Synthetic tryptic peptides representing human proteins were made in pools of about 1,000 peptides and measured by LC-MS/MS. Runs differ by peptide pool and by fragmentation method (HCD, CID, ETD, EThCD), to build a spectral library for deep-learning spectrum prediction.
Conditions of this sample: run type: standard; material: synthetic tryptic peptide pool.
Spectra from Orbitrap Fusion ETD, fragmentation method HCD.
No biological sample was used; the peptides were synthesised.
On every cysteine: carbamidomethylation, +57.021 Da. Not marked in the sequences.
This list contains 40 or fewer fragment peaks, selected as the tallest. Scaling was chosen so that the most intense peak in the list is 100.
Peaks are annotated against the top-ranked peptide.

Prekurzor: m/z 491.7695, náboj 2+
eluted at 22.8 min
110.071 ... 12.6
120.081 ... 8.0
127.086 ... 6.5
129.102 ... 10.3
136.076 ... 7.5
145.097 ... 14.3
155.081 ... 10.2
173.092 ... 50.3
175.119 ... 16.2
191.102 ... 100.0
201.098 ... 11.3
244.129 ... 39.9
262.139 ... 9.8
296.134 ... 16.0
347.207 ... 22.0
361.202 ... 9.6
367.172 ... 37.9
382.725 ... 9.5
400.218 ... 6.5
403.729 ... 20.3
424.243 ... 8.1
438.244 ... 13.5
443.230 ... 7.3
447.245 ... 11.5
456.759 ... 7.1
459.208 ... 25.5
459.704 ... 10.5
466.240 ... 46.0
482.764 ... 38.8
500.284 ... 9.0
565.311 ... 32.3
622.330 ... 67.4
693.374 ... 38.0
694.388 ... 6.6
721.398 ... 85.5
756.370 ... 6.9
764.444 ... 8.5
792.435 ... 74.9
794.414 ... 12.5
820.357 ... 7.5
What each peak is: 191.102 -> y2 +TA, 262.139 -> y3 +A, 296.134 -> b3 +GTH, 367.172 -> b4 +A, 466.240 -> b5 +V, 565.311 -> b6 +V, 622.330 -> b7 +G, 721.398 -> b8 +V, 792.435 -> b9 +A, 447.245 -> b10^2 +T, 173.092 -> y2-H2O, 244.129 -> y3-H2O, 400.218 -> y5-H2O, 403.729 -> y9-H2O^2, 438.244 -> b10-H2O^2, 764.444 -> a9, 482.764 -> p-H2O^2, 110.071 -> H immonium
Candidates, best first:
1) GTHAVVGVATA, 99%
Theoretical neutral mass: 981.5243 Da
Mass error: +0.1 ppm